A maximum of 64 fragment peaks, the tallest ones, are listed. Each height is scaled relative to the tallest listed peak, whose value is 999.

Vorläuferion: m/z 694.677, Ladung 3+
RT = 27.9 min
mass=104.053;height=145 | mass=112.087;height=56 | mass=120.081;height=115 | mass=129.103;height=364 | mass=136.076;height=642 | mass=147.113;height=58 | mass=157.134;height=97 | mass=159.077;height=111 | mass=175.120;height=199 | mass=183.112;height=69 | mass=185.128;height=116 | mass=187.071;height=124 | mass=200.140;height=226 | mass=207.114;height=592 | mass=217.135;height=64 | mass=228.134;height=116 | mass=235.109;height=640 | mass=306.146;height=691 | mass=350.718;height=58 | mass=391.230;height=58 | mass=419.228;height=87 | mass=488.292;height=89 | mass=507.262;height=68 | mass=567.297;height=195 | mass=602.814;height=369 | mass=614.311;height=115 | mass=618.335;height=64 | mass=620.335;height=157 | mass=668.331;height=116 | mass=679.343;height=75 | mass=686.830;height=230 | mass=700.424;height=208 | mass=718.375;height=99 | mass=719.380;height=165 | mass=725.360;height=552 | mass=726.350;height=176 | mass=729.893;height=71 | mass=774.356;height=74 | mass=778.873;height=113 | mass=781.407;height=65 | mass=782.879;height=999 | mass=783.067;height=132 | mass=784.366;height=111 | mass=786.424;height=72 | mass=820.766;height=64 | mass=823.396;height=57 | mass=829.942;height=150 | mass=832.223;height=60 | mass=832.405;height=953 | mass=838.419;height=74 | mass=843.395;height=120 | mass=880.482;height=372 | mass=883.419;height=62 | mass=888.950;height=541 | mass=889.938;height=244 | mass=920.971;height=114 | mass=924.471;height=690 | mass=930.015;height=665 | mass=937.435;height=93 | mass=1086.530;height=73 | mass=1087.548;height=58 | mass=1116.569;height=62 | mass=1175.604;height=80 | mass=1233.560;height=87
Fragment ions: 175.120 is y1 +R, 700.424 is y6, 350.718 is y6 2+, 567.297 is y11 2+, 602.814 is y12 2+ +A, 668.331 is y13 2+ +M, 725.360 is y14 2+ +N, 782.879 is y15 2+ +D, 832.405 is y16 2+ +V, 888.950 is y17 2+ +L, 924.471 is y18 2+ +A, 235.109 is b2 +AY, 306.146 is b3 +A, 419.228 is b4 +L, 1116.569 is y11-NH3, 774.356 is y15-NH3 2+, 823.396 is y16-H2O 2+, 207.114 is a2, 157.134 is AL-CO internal, 159.077 is DA-CO internal, 185.128 is AL internal, 187.071 is DA internal, 200.140 is NL-CO internal, 228.134 is NL internal, 104.053 is M immonium, 112.087 is R-NH3 immonium, 120.081 is F immonium, 136.076 is Y immonium
Proposed peptide: AYALVDNMAGGGFDANLARR, probability 90%
Molecular formula: C89H140N28O28S; Bonds covered: 10 of 19; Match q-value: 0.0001; From protein: Glycoside hydrolase superfamily (DEACI_0510, A0A8S0XAI4)

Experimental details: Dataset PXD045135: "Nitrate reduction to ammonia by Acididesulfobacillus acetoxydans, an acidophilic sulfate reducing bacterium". Biological source: Acididesulfobacillus acetoxydans. Sample conditions: strain: DSM 29876; material: cells; medium: anoxic basal medium with glycerol and yeast extract; time: mid-exponential phase; treatment: sulfate as electron acceptor (20 mM sulfate). Digestion: trypsin. Mass spectrometer Orbitrap Exploris 480, fragmentation HCD.